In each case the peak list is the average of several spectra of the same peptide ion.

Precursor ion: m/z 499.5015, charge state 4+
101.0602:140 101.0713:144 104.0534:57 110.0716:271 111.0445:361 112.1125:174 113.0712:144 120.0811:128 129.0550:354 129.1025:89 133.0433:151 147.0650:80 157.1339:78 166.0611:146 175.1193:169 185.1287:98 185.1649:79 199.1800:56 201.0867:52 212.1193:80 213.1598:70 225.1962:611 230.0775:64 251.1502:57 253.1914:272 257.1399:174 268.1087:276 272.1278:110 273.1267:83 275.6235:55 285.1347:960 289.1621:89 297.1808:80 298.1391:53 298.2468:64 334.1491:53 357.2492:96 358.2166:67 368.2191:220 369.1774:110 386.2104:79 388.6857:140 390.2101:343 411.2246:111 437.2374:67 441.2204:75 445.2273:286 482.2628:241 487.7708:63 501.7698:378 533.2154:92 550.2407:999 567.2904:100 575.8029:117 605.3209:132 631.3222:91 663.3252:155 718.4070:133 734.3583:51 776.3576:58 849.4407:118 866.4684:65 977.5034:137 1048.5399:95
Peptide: FHPAWHLLMQALC[Carbamidomethyl]TNR
Posterior probability: 99%
Mods: carbamidomethylation on C13 | Theoretical neutral mass: 1993.9767 Da | Share of listed intensity explained: 52% | Bond coverage: 11 of 15 | Protein: Putative acyl-CoA dehydrogenase AidB (aidB, P33224) | Protein positions: 84-99
Annotated peaks: [(101.0713, "Q immonium"), (104.0534, "M immonium"), (110.0716, "H immonium"), (120.0811, "F immonium"), (133.0433, "C(cam) immonium"), (157.1339, "internal-AL-CO"), (175.1193, "y1"), (185.1287, "internal-AL"), (251.1502, "internal-HL"), (257.1399, "a2"), (275.6235, "y4++"), (285.1347, "b2"), (289.1621, "y2"), (358.2166, "internal-LLM"), (388.6857, "b6++"), (390.2101, "y3"), (445.2273, "b7++"), (501.7698, "b8++"), (533.2154, "y4-NH3"), (550.2407, "y4"), (567.2904, "b9++"), (605.3209, "internal-PAWHL"), (631.3222, "b10++"), (663.3252, "y5"), (718.4070, "internal-PAWHLL"), (734.3583, "y6"), (776.3576, "b6")]

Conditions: Biological source: Escherichia coli. How were the ions fragmented? By HCD.